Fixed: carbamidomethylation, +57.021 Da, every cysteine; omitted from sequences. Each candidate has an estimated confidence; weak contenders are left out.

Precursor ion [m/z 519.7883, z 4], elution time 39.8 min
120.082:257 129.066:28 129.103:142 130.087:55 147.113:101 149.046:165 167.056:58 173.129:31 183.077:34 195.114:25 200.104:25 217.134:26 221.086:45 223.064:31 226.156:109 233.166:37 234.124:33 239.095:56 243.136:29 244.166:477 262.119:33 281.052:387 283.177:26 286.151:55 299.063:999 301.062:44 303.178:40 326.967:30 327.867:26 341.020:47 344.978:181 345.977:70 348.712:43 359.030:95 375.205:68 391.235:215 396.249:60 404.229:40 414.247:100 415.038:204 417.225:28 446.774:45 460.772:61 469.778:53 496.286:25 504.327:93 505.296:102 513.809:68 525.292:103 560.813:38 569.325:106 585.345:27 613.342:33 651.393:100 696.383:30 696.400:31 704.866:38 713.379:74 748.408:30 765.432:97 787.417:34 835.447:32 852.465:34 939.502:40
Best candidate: REKPGKLEAQSSNFLFPK (prob. 0.99)
Molecular formula: C94H150N26O27 | Precursor mass error: +3.7 ppm | Intensity explained: 43% | Source protein: Pro-interleukin-16 (IL16, Q14005) | Position in protein: 112-129 | Organism: Homo sapiens | Neutral mass: 2075.124 Da | Stretches of unproven order: R1-E2, P4-K6, L7-E8, F14-L15
Peak assignments: y2 at 244.17, F immonium at 120.08, y3 at 391.24, y1-H2O at 129.10, y2-H2O at 226.16, b10++ at 569.33, b9++ at 505.30, y1 at 147.11, y5 at 651.39, b3 at 414.25, y6 at 765.43, b13++ at 713.38, NFL internal at 375.21, b8-H2O++ at 460.77, b7-H2O++ at 396.25, b2 at 286.15, y1-NH3 at 130.09, b8++ at 469.78, b6++ at 348.71, y8 at 939.50, b13-NH3++ at 704.87, b10-NH3++ at 560.81, y7 at 852.47, y6-NH3 at 748.41, KPG internal at 283.18, b9-H2O++ at 496.29

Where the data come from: Species sampled: Homo sapiens. Fragmentation was done with HCD.